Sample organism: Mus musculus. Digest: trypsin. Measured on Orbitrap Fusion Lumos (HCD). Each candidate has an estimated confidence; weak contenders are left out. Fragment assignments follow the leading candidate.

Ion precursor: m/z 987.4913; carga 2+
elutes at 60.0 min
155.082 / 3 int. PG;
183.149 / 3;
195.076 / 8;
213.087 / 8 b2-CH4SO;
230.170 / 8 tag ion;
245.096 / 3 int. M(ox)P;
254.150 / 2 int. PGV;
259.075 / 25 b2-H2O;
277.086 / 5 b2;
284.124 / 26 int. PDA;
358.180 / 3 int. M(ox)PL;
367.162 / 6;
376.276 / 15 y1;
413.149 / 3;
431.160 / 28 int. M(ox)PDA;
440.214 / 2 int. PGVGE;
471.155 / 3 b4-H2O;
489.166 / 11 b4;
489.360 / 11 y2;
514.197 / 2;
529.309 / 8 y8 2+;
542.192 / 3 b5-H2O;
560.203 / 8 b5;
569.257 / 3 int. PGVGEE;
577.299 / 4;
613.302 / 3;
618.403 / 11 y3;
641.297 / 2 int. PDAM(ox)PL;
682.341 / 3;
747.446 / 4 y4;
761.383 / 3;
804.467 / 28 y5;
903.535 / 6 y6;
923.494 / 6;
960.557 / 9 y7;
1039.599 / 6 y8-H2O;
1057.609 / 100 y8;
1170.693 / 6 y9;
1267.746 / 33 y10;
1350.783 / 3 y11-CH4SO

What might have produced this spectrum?
(ac)-SM(ox)PDAM(ox)PLPGVGEELK(tmt) 99%

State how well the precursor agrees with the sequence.
The mass error is -0.4 ppm, as the calculated m/z is 987.4917.

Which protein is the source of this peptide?
S-adenosylhomocysteine hydrolase-like protein 1 (Ahcyl1, Q80SW1), residues 2 to 17.